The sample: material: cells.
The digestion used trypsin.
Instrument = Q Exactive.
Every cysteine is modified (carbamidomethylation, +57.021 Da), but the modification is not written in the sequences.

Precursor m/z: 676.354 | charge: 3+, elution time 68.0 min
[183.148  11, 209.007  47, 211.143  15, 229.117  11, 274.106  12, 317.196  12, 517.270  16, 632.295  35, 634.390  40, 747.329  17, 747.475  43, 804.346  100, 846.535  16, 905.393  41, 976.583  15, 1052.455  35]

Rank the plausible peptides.
  LPPAVGVLVEFTGDDAEAAR, 99%

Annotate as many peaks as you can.
- 183.148: a2
- 211.143: b2
- 229.117: internal-VE
- 317.196: y3
- 517.270: y5
- 632.295: y6
- 634.390: b7
- 747.329: y7
- 747.475: b8
- 804.346: y8
- 846.535: b9
- 905.393: y9
- 1052.455: y10

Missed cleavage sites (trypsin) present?
The peptide contains none.

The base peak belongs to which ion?
What appears at m/z 804.346 is y8, namely the last 8 residues (GDDAEAAR), charge 1+.